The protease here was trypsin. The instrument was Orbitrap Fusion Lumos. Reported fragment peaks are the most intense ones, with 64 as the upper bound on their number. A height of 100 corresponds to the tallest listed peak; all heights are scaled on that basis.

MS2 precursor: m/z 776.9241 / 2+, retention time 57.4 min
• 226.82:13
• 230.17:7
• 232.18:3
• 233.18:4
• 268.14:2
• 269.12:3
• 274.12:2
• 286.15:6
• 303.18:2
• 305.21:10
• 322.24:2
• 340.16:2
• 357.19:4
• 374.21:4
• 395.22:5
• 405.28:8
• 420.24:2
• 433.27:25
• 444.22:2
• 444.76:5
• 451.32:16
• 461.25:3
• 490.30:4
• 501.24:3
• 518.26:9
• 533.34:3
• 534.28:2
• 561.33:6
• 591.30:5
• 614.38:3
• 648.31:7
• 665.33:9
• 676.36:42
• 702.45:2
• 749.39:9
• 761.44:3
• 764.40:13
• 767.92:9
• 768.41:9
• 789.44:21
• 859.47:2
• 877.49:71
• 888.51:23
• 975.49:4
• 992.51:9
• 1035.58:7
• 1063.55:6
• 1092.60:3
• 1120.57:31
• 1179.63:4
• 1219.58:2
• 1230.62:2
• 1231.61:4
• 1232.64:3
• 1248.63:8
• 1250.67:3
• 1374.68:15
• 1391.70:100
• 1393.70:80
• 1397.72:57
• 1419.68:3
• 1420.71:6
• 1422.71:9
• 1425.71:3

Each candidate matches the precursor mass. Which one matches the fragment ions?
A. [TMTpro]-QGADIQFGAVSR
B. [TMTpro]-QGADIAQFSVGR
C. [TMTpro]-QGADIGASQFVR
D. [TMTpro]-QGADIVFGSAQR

Selected: D, [TMTpro]-QGADIVFGSAQR. Number of matched b and y ions: 10 for A, 10 for B, 10 for C and 20 for D.

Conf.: 0.99
Fragment assignments:
| m/z | ion |
|---|---|
| 286.15 | y2-NH3 |
| 303.18 | y2 |
| 305.21 | whole tag |
| 357.19 | y3-NH3 |
| 374.21 | y3 |
| 405.28 | a1 |
| 433.27 | b1 |
| 444.22 | y4-NH3 |
| 461.25 | y4 |
| 490.30 | b2 |
| 501.24 | y5-NH3 |
| 518.26 | y5 |
| 533.34 | a3 |
| 561.33 | b3 |
| 648.31 | y6-NH3 |
| 665.33 | y6 |
| 676.36 | b4 |
| 761.44 | a5 |
| 764.40 | y7 |
| 767.92 | p-H2O++ |
| 768.41 | p-NH3++ |
| 789.44 | b5 |
| 859.47 | y8-H2O |
| 877.49 | y8 |
| 888.51 | b6 |
| 975.49 | y9-NH3 |
| 992.51 | y9 |
| 1035.58 | b7 |
| 1063.55 | y10 |
| 1092.60 | b8 |
| 1120.57 | y11 |
| 1179.63 | b9 |
| 1250.67 | b10 |